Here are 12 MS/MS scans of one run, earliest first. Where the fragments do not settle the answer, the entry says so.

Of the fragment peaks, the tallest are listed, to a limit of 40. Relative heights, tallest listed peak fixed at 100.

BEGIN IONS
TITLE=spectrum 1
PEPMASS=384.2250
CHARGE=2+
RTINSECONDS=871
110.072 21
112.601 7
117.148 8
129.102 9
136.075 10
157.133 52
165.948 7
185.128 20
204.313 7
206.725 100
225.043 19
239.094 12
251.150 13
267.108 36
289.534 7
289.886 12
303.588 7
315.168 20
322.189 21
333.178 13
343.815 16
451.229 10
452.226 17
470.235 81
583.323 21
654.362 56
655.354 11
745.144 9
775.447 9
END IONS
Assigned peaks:
333.178: y3
470.235: y4
583.323: y5
654.362: y6
185.128: b2
129.102: y1-H2O
315.168: y3-H2O
452.226: y4-H2O
157.133: a2
251.150: internal IH
267.108: internal HE
322.189: internal AIH
451.229: internal AIHE
110.072: imm. H
First choice: IAIHEGK
Chance of being right: 85%
Competing matches: other (confidence 15%)

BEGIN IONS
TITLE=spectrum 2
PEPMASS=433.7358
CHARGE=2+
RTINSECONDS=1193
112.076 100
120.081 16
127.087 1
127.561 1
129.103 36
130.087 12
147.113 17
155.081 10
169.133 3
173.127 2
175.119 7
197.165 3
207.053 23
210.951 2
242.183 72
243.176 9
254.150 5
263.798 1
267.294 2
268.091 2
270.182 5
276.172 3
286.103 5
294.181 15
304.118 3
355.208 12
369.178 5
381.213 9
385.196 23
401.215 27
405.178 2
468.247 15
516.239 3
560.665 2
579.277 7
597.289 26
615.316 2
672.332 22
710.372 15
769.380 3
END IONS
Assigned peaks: no assignments
First choice: no confident match

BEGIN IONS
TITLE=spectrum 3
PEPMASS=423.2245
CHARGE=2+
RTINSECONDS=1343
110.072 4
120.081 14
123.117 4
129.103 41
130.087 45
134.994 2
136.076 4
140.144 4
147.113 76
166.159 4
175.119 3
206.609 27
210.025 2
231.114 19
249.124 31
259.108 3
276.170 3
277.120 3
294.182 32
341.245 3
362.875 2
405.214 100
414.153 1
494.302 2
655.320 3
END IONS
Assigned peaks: no assignments
First choice: unknown

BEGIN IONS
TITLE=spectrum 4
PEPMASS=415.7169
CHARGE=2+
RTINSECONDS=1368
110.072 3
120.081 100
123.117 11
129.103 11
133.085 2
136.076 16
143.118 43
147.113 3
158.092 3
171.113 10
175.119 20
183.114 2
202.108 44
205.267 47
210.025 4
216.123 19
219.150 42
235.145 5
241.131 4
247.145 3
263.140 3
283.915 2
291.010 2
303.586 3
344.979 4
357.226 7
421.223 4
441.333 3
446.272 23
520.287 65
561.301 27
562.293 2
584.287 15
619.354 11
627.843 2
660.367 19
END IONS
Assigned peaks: no assignments
First choice: none found

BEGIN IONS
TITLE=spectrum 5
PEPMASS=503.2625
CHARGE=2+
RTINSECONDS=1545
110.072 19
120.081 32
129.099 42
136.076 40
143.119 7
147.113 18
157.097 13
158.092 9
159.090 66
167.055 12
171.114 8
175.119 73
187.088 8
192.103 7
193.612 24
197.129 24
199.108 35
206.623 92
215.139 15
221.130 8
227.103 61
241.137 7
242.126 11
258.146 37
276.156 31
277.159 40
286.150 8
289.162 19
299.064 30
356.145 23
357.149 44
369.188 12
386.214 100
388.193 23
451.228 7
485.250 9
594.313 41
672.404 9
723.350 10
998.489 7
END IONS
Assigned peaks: no assignments
First choice: no confident match

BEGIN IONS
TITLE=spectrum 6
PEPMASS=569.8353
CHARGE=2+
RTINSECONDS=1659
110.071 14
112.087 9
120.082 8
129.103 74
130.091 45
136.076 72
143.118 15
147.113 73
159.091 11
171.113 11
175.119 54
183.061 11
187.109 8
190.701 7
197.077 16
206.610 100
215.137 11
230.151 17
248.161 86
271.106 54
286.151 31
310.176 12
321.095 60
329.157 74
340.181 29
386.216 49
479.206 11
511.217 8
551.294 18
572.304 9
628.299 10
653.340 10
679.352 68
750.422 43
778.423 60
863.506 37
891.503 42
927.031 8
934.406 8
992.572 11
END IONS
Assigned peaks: no assignments
First choice: unidentified

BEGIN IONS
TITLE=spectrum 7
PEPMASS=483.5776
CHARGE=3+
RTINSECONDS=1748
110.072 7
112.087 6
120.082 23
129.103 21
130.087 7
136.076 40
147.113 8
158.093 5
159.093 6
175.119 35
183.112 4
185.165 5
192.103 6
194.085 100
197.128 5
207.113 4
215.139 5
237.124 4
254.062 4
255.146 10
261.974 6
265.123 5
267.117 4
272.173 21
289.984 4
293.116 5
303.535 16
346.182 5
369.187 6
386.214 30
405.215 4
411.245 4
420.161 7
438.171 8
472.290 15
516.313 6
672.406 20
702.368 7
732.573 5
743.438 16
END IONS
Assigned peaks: no assignments
First choice: unassigned

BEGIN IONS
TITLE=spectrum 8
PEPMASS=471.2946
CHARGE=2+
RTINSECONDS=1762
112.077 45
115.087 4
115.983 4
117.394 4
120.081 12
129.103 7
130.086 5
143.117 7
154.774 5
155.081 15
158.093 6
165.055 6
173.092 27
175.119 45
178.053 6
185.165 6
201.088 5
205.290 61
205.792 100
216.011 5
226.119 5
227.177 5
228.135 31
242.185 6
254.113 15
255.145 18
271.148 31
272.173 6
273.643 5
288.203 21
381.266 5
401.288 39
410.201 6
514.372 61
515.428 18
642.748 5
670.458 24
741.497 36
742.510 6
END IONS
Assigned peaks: no assignments
First choice: none found

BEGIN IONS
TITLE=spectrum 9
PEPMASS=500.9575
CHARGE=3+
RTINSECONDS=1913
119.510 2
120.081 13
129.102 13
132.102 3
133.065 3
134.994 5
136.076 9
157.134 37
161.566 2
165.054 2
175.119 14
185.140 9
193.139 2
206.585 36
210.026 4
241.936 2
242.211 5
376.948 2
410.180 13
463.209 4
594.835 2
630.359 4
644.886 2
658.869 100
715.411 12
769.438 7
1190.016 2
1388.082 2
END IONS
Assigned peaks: no assignments
First choice: unassigned

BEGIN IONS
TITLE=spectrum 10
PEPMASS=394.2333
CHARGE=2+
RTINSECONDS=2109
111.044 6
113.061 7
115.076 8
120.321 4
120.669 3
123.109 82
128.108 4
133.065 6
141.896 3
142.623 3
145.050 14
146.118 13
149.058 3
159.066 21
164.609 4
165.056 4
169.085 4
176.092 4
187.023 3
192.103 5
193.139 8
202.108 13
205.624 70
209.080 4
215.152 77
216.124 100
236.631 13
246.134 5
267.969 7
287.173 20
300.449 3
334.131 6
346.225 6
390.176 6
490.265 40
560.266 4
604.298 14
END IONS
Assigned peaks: no assignments
First choice: no peptide assigned

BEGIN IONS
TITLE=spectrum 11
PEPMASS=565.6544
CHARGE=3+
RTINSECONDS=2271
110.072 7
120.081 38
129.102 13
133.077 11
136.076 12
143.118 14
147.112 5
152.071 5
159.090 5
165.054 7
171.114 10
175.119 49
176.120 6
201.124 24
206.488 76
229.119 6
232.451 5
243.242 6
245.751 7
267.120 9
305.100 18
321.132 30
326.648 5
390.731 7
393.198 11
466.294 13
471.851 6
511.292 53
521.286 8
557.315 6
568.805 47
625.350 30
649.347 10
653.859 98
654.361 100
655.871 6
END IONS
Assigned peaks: no assignments
First choice: unidentified

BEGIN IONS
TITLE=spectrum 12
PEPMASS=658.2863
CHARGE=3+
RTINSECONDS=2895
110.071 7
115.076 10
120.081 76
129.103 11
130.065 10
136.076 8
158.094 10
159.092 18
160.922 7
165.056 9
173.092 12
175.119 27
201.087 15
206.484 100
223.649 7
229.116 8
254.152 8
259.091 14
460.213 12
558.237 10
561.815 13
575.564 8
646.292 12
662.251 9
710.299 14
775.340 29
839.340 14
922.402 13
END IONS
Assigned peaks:
175.119: y1
710.299: y5
839.340: y6
922.402: y15^2+
201.087: b2
558.237: b5
158.094: y1-NH3
460.213: y4-CH4SO
646.292: y5-CH4SO
775.340: y6-CH4SO
173.092: a2
259.091: internal EE
120.081: imm. F
159.092: imm. W
First choice: EAVEELMNAFEWM[Oxidation]SDR
Chance of being right: 90%

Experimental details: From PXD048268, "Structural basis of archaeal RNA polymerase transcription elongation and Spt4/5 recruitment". The biological source of the sample is Pyrococcus furiosus. Recorded for this sample: material: His-tag affinity eluate from cell lysate; genotype: His-tagged rpoD (RNA polymerase subunit D); treatment: pulldown bait: His-tagged RNA polymerase; time: 12 hours growth; medium: half-strength SME with yeast extract, peptone, pyruvate; setting: 95 °C, anaerobic. Digestion protease: trypsin. For these measurements the instrument was Q Exactive HF.